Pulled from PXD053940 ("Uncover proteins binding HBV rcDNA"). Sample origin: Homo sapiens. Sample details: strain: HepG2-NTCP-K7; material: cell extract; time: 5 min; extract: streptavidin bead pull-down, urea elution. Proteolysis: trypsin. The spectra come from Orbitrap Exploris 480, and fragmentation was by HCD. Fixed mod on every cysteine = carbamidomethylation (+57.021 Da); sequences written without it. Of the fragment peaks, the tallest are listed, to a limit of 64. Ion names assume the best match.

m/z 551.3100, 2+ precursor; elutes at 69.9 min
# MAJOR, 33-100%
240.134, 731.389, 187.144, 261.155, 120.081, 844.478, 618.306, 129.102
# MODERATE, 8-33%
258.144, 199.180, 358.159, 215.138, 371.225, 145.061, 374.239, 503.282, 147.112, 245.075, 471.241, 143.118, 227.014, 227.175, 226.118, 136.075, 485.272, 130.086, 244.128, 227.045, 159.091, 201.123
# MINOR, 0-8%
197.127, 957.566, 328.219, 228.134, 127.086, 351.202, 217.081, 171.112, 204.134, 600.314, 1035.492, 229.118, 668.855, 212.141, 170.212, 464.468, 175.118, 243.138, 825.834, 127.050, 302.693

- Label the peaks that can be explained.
  y1 +K 147.112
y2 +N 261.155
y3 +L 374.239
y4 +E 503.282
y5 +D 618.306
y6 +I 731.389
y7 +L 844.478
y8 +L 957.566
b1 +(carb)-T 145.061
b2 +L 258.144
b3 +L 371.225
y1-H2O 129.102
y1-NH3 130.086
y2-NH3 244.128
y4-H2O 485.272
y4-H2O^2 243.138
b2-H2O 240.134
int(LL-CO) 199.180
int(ID-CO) 201.123
int(DE-CO) 217.081
int(LL) 227.175
int(LN) 228.134
int(ID) 229.118
int(DE) 245.075
int(IDE) 358.159
int(LIDE) 471.241

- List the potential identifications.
  (carb)-TLLIDELNK, high